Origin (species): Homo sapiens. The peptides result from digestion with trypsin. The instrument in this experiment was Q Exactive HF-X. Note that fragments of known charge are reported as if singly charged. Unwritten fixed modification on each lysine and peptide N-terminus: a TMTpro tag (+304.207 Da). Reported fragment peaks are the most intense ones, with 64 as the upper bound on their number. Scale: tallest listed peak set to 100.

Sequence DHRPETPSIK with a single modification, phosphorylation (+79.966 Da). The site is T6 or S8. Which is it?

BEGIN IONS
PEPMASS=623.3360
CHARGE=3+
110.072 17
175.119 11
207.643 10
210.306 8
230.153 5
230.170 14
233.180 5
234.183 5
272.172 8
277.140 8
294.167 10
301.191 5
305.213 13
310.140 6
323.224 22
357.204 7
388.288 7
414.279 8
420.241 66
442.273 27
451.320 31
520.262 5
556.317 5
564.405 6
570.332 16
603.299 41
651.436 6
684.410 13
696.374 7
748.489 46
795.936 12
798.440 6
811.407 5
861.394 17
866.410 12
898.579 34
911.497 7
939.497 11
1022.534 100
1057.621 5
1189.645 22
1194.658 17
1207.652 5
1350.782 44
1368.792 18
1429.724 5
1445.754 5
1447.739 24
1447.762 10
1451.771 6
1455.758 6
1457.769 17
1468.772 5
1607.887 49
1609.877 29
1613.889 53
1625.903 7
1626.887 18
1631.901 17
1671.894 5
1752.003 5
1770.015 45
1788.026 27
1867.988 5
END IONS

Compatible with y3 at 651.436 and y4 at 748.489: T6. Not compatible: S8. The site is T6, that is, DHRPET[+79.9663]PSIK.

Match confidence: high
Fragment matches:
mz,ion
1022.534,b6-H3PO4
420.241,b1
748.489,y4
1350.782,y9-H3PO4
451.320,y1
110.072,imm H
305.213,cleaved tag
939.497,b5
357.204,b3++
696.374,b3-NH3
911.497,y5-H2O
564.405,y2
651.436,y3
1057.621,y7-H3PO4
1867.988,prec
520.262,internal HRPE